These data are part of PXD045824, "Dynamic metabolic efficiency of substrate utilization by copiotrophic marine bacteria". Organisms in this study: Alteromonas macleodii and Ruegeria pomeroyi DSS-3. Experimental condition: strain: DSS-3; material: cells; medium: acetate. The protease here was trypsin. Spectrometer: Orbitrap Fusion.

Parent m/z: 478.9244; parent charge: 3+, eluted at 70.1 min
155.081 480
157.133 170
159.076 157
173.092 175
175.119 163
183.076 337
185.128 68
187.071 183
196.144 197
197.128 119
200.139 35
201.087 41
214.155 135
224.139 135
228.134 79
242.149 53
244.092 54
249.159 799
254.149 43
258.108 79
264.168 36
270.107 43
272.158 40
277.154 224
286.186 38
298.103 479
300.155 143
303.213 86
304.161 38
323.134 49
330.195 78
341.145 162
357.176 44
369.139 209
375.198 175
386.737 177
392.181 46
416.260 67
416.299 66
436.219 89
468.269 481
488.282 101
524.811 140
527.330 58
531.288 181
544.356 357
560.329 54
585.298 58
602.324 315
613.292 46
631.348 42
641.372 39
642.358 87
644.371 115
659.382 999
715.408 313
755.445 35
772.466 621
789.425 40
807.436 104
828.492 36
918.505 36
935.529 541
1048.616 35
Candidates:
1. EADAIYIDQIRK - secure, 99%
PTMs: none
Molecular formula: C63H103N17O21
Precursor error: -0.1 ppm
Matched intensity: 68%
Backbone bonds with an ion: 9 of 11
From protein: GMP synthase [glutamine-hydrolyzing] (guaA, Q5LRL6)
Observed mass: 1433.751 Da
Order not fixed by the main ion series: E1-A2, R11-K12
Labelled peaks:
155.081 480 unassigned
157.133 170 int AI-CO
159.076 157 int AD-CO
173.092 175 a(2)
175.119 163 unassigned
183.076 337 b(2)-H2O
185.128 68 int AI
187.071 183 int AD
196.144 197 unassigned
197.128 119 unassigned
200.139 35 y(3)-NH3^2
201.087 41 b(2)
214.155 135 unassigned
224.139 135 unassigned
228.134 79 unassigned
242.149 53 unassigned
244.092 54 int DQ
249.159 799 int IY-CO
254.149 43 unassigned
258.108 79 int ADA
264.168 36 y(4)-NH3^2
270.107 43 unassigned
272.158 40 unassigned
277.154 224 int IY
286.186 38 y(2)-NH3
298.103 479 b(3)-H2O
300.155 143 int DAI
303.213 86 y(2)
304.161 38 unassigned
323.134 49 unassigned
330.195 78 y(5)^2
341.145 162 unassigned
357.176 44 int IDQ
369.139 209 b(4)-H2O
375.198 175 unassigned
386.737 177 y(6)^2
392.181 46 int YID
416.260 67 unassigned
416.299 66 y(3)
436.219 89 unassigned
468.269 481 y(7)^2
488.282 101 unassigned
524.811 140 y(8)^2
527.330 58 y(4)-NH3
531.288 181 unassigned
544.356 357 y(4)
560.329 54 y(9)^2
585.298 58 unassigned
602.324 315 unassigned
613.292 46 unassigned
631.348 42 unassigned
641.372 39 y(5)-H2O
642.358 87 y(5)-NH3
644.371 115 unassigned
659.382 999 y(5)
715.408 313 unassigned
755.445 35 y(6)-NH3
772.466 621 y(6)
789.425 40 unassigned
807.436 104 unassigned
828.492 36 unassigned
918.505 36 y(7)-NH3
935.529 541 y(7)
1048.616 35 y(8)
Further peaks fit a co-eluting peptide: QLINIAER [z=2] - y(1) 175.119, b(2) 242.149, y(2) 304.161, y(3) 375.198, y(4) 488.282, y(5) 602.324, y(6) 715.408, y(7) 828.492